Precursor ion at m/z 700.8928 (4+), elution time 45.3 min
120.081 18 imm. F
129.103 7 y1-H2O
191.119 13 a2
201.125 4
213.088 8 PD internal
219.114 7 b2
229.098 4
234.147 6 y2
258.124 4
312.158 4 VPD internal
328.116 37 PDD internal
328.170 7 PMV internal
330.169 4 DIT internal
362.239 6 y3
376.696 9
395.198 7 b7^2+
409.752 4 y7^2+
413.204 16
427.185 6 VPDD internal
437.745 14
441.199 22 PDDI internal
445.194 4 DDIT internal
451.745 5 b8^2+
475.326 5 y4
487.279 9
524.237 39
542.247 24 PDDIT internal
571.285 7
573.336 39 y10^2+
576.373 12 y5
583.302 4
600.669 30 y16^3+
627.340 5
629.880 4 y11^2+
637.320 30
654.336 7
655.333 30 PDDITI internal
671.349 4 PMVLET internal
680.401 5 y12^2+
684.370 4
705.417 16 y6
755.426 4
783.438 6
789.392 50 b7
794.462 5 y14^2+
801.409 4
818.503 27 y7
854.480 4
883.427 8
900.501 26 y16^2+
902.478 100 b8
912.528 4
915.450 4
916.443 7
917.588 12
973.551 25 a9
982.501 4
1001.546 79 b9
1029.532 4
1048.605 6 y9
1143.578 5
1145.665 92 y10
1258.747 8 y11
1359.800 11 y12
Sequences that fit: {"AFIERGDLVPDDITIPMVLETLKSK": "99%"}
Calculated monoisotopic mass: 2799.5092 Da
Share of listed intensity explained: 77%
Bond coverage: 15 of 24
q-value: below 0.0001
From protein: Adenylate kinase (adk, Q72AR0)
Species: Nitratidesulfovibrio vulgaris
Observed mass: 2799.542 Da
Order not fixed by the main ion series: A1-F2, I3-D7, P10-D11, D12-I13, M17-V18, S24-K25
Probable second peptide in the scan: AWNLNFAGGFFR, 2+, precursor 700.35. Ions: 258.124 [b2] | 583.302 [y5] | 654.336 [y6] | 801.409 [y7] | 915.450 [y8]

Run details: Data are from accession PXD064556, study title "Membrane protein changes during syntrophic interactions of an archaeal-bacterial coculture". Species in the dataset: Nitratidesulfovibrio vulgaris str. Hildenborough and Methanococcus maripaludis S2. Experimental condition: material: whole cells; medium: CCMA medium, anaerobic, 37 °C; time: stationary phase. The enzyme used for digestion was trypsin. Spectra were acquired by HCD fragmentation; the instrument was Orbitrap Exploris 480.